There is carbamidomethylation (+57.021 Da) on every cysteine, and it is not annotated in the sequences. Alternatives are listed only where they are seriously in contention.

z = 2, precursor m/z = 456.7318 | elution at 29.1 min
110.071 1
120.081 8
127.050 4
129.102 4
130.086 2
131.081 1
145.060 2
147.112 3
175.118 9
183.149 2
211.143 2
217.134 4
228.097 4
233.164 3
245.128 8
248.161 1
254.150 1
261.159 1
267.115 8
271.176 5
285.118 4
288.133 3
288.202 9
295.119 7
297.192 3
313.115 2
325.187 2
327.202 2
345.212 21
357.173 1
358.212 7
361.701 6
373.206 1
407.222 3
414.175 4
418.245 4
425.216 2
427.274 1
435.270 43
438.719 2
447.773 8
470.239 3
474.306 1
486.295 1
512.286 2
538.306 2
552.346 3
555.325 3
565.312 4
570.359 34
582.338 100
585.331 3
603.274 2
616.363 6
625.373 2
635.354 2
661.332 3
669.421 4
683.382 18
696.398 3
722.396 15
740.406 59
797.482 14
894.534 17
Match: GDGTFFLR
Match probability: 0.99
Other candidates: nothing close
PTMs: none; Formula: C42H61N11O12; Calculated mass: 911.4501 Da; Intensity explained: 56%; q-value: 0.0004; Measured neutral mass: 911.449 Da; Stretches of unproven order: G1-D2
Annotation:
mz,ion
120.081,imm. F
145.060,a2
175.118,y1
233.164,int(FL-28)
261.159,int(FL)
271.176,y2-17
288.202,y2
313.115,b4-18
361.701,y6-18(2+)
418.245,y3-17
435.270,y3
565.312,y4-17
582.338,y4
683.382,y5
722.396,y6-18
740.406,y6
Further peaks fit a co-eluting peptide: LPFIPGAVPKPTK (3+), giving y1 147.112, b2 211.143, y2 248.161, y3 345.212, b3 358.212, y5 570.359, y8 797.482, y9 894.534

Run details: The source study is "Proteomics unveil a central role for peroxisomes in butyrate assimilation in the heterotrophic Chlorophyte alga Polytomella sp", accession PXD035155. The sample originates from Polytomella sp. SAG 198.80. Enzymatic digestion was performed using trypsin. The mass spectrometer used for acquisition was Q Exactive HF.